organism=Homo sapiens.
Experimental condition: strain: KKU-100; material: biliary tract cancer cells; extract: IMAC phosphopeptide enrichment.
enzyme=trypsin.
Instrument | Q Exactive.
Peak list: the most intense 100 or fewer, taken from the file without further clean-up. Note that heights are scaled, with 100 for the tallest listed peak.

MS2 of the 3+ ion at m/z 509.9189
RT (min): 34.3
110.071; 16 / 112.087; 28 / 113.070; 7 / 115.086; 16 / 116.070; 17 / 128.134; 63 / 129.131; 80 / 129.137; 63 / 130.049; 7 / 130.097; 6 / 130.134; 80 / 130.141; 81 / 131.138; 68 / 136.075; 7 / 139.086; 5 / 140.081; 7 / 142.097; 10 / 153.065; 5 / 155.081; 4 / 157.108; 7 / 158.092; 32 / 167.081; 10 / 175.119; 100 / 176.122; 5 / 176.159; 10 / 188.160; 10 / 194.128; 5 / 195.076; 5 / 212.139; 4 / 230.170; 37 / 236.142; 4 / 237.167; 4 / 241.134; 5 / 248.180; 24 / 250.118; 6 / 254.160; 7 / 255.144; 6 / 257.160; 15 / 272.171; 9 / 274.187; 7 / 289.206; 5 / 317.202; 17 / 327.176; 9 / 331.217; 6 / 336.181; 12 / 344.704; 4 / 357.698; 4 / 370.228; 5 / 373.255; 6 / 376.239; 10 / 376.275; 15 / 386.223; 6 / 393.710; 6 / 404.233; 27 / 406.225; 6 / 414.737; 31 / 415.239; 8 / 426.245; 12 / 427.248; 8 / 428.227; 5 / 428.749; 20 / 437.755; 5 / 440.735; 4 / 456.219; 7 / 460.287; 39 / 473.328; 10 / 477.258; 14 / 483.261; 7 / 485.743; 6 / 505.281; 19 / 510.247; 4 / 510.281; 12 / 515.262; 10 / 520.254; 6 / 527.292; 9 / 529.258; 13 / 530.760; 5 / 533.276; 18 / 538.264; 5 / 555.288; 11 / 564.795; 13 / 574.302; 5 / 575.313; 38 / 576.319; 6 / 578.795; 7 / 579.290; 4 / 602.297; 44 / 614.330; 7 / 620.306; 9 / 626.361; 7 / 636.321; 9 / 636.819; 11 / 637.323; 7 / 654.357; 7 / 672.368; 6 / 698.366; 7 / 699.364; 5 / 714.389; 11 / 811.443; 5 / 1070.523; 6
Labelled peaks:
175.119 → y1
274.187 → y2
373.255 → y3
460.287 → y4
575.313 → y5
414.737 → y7(2+)
317.202 → b1
404.233 → b2
533.276 → b3
157.108 → y1-H2O
158.092 → y1-NH3
257.160 → y2-NH3
714.389 → y6-NH3
357.698 → y6-NH3(2+)
811.443 → y7-NH3
406.225 → y7-NH3(2+)
386.223 → b2-H2O
515.262 → b3-H2O
602.297 → b4-H3PO4
428.227 → b6-H3PO4(2+)
485.743 → b7-H3PO4(2+)
529.258 → b8-H3PO4(2+)
578.795 → b9-H3PO4(2+)
289.206 → a1
376.239 → a2
505.281 → a3
477.258 → parent-H3PO4(3+)
254.160 → int PR
456.219 → int PRDS
555.288 → int PRDSV
654.357 → int PRDSVV
112.087 → imm. R-NH3
230.170 → whole tag
128.134 → tag reporter
129.131 → tag reporter
129.137 → tag reporter
130.134 → tag reporter
130.141 → tag reporter
131.138 → tag reporter
176.122 → y1 iso1
415.239 → y7(2+) iso1
576.319 → y5 iso1
Proposed sequence: [+229.1629]-SSES[+79.9663]PRDSVVR, probability 99%
Chemical formula: C56[13C]4H104N18[15N]O25P; Monoisotopic mass: 1526.7293 Da; Precursor mass error: +3.6 ppm; Source protein: Hyccin 2 (HYCC2, Q8IXS8); Location: 395-405; Taxon: Homo sapiens; Neutral mass: 1526.735 Da